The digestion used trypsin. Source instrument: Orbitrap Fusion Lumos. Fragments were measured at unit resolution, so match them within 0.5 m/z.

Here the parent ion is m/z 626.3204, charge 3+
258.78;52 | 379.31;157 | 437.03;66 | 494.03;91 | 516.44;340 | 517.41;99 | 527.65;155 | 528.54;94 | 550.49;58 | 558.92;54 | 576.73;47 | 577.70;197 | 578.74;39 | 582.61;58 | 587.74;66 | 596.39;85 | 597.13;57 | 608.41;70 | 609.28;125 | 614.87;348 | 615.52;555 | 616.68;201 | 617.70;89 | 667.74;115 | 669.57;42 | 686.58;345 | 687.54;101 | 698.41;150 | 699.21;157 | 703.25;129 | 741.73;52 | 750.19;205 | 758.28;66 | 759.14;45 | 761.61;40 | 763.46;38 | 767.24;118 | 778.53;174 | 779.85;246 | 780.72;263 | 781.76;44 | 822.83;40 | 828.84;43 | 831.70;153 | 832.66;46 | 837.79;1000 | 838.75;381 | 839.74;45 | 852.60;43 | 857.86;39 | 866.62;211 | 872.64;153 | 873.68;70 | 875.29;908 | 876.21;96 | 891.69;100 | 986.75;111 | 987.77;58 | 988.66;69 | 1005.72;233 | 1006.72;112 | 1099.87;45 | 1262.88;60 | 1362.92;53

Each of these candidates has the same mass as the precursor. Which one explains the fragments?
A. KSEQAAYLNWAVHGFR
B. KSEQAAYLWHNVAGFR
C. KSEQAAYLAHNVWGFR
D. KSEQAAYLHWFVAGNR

KSEQAAYLNWAVHGFR, listed as A.

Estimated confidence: high, 99%
Ion assignments: y4^2 258.78 | y3 379.31 | y7^2 437.03 | y8^2 494.03 | y4 516.44 | y4 iso1 517.41 | y9^2 550.49 | b10^2 596.39 | y5 or b6 615.52 | y11^2 667.74 | y6-NH3 669.57 | y6 686.58 | y6 iso1 687.54 | y12^2 703.25 | b13^2 750.19 | b7-NH3 761.61 | y13^2 767.24 | b7 or b14^2 778.53 | y14^2 831.70 | y7 872.64 | y15^2 875.29 | b8 891.69 | y8 986.75 | y8 iso1 987.77 | b9-NH3 988.66 | b9 1005.72 | b9 iso1 1006.72 | y9 1099.87